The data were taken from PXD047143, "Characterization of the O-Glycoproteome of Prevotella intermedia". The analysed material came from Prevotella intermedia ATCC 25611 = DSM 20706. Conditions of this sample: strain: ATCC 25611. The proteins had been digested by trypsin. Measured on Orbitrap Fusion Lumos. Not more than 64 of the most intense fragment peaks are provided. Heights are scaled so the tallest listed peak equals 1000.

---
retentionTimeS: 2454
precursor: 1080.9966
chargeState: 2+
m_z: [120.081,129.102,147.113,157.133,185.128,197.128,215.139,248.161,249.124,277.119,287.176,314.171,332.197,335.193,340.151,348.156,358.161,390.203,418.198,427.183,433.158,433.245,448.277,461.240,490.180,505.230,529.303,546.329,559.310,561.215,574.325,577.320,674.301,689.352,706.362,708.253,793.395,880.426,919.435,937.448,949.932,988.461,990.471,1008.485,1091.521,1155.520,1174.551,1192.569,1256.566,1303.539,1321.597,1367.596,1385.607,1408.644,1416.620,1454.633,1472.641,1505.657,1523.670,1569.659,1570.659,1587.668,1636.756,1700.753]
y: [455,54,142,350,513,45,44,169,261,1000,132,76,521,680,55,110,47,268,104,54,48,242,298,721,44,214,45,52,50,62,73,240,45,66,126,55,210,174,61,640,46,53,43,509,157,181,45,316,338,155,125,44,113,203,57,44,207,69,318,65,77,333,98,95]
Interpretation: AIFEIDSETM[+15.9949]AGSSEEISTK
Conf.: confident
Next best: none found
Chemical formula: C90H145N21O38S; Calculated mass: 2159.9780 Da; Error: +0.3 ppm; Explained intensity: 89%; Backbone bonds with an ion: 18 of 19; Order taken from the database: A1-I2
Fragment annotation: 120.081 (imm. F), 129.102 (y1-H2O), 147.113 (y1), 157.133 (a2), 185.128 (b2), 248.161 (y2), 249.124 (internal FE-CO), 277.119 (internal FE), 332.197 (b3), 335.193 (y3), 340.151 (internal EID-H2O), 358.161 (internal EID), 390.203 (internal IFE), 433.158 (internal DSET), 433.245 (a4), 448.277 (y4), 461.240 (b4), 505.230 (internal FEID), 546.329 (a5), 559.310 (y5-H2O), 574.325 (b5), 577.320 (y5), 689.352 (b6), 706.362 (y6), 793.395 (y7), 880.426 (y8), 919.435 (y9-H2O), 937.448 (y9), 988.461 (b9-H2O), 990.471 (y10-H2O), 1008.485 (y10), 1091.521 (y11-CH4SO), 1155.520 (y11), 1192.569 (y12-CH4SO), 1256.566 (y12), 1367.596 (y13-H2O), 1385.607 (y13), 1408.644 (y14-CH4SO), 1454.633 (y14-H2O), 1472.641 (y14), 1523.670 (y15-CH4SO), 1569.659 (y15-H2O), 1570.659 (y15-H2O isotope), 1587.668 (y15), 1636.756 (y16-CH4SO), 1700.753 (y16)